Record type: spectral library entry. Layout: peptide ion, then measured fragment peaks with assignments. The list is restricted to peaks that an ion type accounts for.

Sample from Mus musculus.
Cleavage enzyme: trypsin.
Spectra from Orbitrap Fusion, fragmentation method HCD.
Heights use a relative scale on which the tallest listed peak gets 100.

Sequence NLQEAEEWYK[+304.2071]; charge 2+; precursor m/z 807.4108
(101.071 | 22) (imm Q)
(159.092 | 5) (imm W)
(200.140 | 43) (a2)
(201.087 | 12) (internal EA)
(228.134 | 25) (b2)
(240.098 | 6) (internal QE-18)
(241.082 | 15) (internal EE-18)
(242.150 | 9) (internal LQ)
(258.109 | 26) (internal QE)
(259.093 | 6) (internal EE)
(305.216 | 11) (cleaved tag)
(311.136 | 4) (internal QEA-18)
(312.119 | 15) (internal EAE-18)
(329.146 | 14) (internal QEA)
(330.131 | 6) (internal EAE)
(338.182 | 5) (b3-18)
(339.167 | 10) (b3-17)
(356.194 | 30) (b3)
(451.322 | 84) (y1)
(458.188 | 5) (internal QEAE)
(467.225 | 4) (b4-18)
(468.210 | 6) (b4-17)
(485.237 | 14) (b4)
(539.247 | 4) (b5-17)
(556.273 | 5) (b5)
(614.385 | 100) (y2)
(668.289 | 5) (b6-17)
(684.842 | 7) (y8-18^2+)
(800.465 | 62) (y3)
(911.494 | 6) (y4-18)
(929.508 | 36) (y4)
(1040.538 | 7) (y5-18)
(1058.553 | 23) (y5)
(1129.586 | 26) (y6)
(1240.619 | 5) (y7-18)
(1258.628 | 16) (y7)
Certainty: high

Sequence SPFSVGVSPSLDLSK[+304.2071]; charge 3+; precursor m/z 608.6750
(120.081 | 100) (imm F)
(157.097 | 9) (a2)
(167.082 | 5) (b2-18)
(173.129 | 3) (internal SL-28)
(185.092 | 11) (b2)
(201.124 | 11) (internal SL)
(217.134 | 5) (internal PF-28)
(229.118 | 4) (internal LD)
(235.109 | 3) (internal FS)
(244.129 | 4) (internal SVG)
(245.129 | 3) (internal PF)
(254.114 | 6) (internal SPS-18)
(272.125 | 3) (internal SPS)
(305.216 | 4) (cleaved tag)
(314.150 | 9) (b3-18)
(316.151 | 4) (internal SLD)
(332.161 | 9) (b3)
(401.183 | 10) (b4-18)
(413.204 | 16) (internal PSLD)
(419.193 | 7) (b4)
(451.321 | 49) (y1)
(490.267 | 4) (a5)
(518.262 | 5) (b5)
(523.317 | 3) (y7-18^2+)
(538.354 | 75) (y2)
(557.272 | 5) (b6-18)
(575.282 | 8) (b6)
(646.358 | 6) (a7)
(651.437 | 13) (y3)
(656.339 | 9) (b7-18)
(674.352 | 12) (b7)
(743.372 | 7) (b8-18)
(748.451 | 3) (y4-18)
(761.384 | 10) (b8)
(766.464 | 14) (y4)
(927.457 | 6) (b10-18)
(945.470 | 4) (b10)
(1173.582 | 4) (b12)
Certainty: high

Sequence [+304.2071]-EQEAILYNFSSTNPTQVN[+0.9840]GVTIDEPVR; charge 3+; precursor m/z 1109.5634
(120.081 | 8) (imm F)
(136.076 | 28) (imm Y)
(175.119 | 10) (y1)
(199.109 | 11) (internal PT)
(234.125 | 6) (internal NF-28)
(262.120 | 12) (internal NF)
(278.115 | 15) (internal YN)
(309.158 | 8) (internal PTQ-18)
(327.168 | 21) (internal PTQ)
(354.216 | 9) (y3-17)
(371.242 | 36) (y3)
(434.260 | 11) (b1)
(500.286 | 35) (y4)
(562.318 | 9) (b2)
(615.312 | 12) (y5)
(691.364 | 25) (b3)
(728.397 | 7) (y6)
(734.405 | 7) (a4)
(762.401 | 66) (b4)
(829.449 | 17) (y7)
(847.494 | 15) (a5)
(875.486 | 100) (b5)
(985.537 | 51) (y9)
(988.571 | 62) (b6)
(1100.564 | 52) (y10)
(1151.631 | 26) (b7)
(1199.636 | 24) (y11)
(1525.799 | 13) (y14)
(1526.808 | 17) (y14 13C)
Certainty: high

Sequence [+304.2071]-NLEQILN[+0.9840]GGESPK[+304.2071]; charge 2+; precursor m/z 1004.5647
(305.216 | 34) (cleaved tag)
(419.260 | 16) (b1)
(451.324 | 100) (y1)
(504.350 | 11) (a2)
(548.377 | 54) (y2)
(635.409 | 10) (y3)
(661.390 | 23) (b3)
(761.455 | 13) (a4)
(789.451 | 50) (b4)
(821.484 | 13) (y5)
(878.497 | 26) (y6)
(902.534 | 43) (b5)
(975.510 | 11) (y7-18)
(993.521 | 38) (y7)
(1015.614 | 20) (b6)
(1106.610 | 12) (y8)
(1130.654 | 19) (b7)
Certainty: high

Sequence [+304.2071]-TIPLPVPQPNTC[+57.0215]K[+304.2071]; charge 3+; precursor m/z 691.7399
(305.215 | 15) (cleaved tag)
(406.263 | 29) (b1)
(451.322 | 71) (y1)
(453.242 | 18) (y5-18^2+)
(462.253 | 41) (y5^2+)
(501.340 | 19) (b2-18)
(519.349 | 79) (b2)
(611.350 | 34) (y2)
(694.388 | 12) (y3-18)
(712.399 | 24) (y3)
(729.486 | 100) (b4)
(826.440 | 18) (y4)
(905.479 | 38) (y5-18)
(923.497 | 97) (y5)
(925.604 | 29) (b6)
(1148.614 | 15) (y7)
Certainty: high